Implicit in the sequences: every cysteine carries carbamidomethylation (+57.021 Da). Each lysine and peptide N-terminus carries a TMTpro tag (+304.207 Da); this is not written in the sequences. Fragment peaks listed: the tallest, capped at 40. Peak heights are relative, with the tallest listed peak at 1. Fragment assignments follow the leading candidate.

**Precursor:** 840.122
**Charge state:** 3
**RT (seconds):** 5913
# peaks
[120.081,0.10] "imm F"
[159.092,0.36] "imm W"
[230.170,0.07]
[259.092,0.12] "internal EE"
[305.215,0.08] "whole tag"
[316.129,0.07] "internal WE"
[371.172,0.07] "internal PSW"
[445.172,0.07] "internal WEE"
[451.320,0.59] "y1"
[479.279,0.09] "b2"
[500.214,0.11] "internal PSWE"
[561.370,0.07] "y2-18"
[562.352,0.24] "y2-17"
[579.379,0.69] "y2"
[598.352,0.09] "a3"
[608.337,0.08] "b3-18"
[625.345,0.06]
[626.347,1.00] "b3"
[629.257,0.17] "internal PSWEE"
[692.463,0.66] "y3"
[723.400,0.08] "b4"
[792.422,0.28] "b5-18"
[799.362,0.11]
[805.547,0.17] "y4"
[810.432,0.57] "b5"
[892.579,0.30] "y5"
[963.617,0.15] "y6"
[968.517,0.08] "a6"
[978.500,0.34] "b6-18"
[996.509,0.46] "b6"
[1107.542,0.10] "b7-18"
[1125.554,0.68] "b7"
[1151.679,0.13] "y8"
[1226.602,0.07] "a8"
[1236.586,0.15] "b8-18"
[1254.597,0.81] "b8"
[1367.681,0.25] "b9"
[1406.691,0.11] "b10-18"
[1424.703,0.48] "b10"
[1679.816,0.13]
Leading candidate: SSFPSWEELGMASLIQK [very high, 99%]
Formula: C102[13C]14H182N22[15N]4O33S; Calculated monoisotopic mass: 2517.3434 Da; Intensity explained: 96%; Species: Rattus norvegicus; Observed mass: 2517.344 Da; Residues the ladder does not order: S1-S2

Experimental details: In terms of species, the sample is from Rattus norvegicus. Sample conditions: material: hippocampus; time: young adult (8 weeks old at start); tmt mix: ethanol gavage and water gavage rats; fraction: 13. Cleaved with trypsin. Run on Q Exactive HF.